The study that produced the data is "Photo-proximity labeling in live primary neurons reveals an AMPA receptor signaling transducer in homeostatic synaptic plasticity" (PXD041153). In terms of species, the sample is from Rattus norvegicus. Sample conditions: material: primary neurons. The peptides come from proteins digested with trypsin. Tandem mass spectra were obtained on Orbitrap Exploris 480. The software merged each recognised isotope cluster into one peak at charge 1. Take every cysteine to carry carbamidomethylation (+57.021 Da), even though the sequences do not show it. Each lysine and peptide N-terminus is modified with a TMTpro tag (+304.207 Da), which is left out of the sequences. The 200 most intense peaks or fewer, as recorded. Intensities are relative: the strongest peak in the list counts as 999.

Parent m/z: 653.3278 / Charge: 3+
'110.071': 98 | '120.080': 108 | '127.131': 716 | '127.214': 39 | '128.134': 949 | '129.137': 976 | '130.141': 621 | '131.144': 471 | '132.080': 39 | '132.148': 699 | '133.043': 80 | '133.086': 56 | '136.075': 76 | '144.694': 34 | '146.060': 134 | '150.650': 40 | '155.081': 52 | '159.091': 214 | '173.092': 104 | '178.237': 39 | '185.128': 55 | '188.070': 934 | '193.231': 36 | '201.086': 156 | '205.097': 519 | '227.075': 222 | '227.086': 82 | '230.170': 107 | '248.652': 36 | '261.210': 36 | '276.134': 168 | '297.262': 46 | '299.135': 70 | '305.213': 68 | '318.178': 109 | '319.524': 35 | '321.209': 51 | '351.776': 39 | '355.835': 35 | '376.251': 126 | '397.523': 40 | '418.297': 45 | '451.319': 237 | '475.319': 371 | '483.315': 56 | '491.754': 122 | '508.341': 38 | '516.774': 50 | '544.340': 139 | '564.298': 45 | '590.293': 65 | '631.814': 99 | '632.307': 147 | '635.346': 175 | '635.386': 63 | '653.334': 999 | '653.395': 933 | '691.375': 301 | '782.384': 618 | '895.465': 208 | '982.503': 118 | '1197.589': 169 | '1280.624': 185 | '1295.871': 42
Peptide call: AVCM(ox)LSNTTAIAEAW
Assignment confidence: secure, 99%
Modified residues: oxidation on M4
Elemental formula: C78[13C]7H137N19[15N]2O27S2
Calculated mass: 1956.9610 Da
Error: +0.3 ppm
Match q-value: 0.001
Order not fixed by the main ion series: N7-T8, T9-E13
Fragment ions: reporter 129.137, reporter 128.134, reporter 127.131, reporter 132.148, reporter 130.141, b4 782.384, y1 205.097, reporter 131.144, b2 475.319, imm(W) 159.091, b5 895.465, b9-H2O 1280.624, b3 635.346, b8 1197.589, y2 276.134, int AE 201.086, b1 376.251, b6 982.503, int TA 173.092, imm(C(cam)) 133.043, whole tag 305.213, int AI 185.128, int TA-H2O 155.081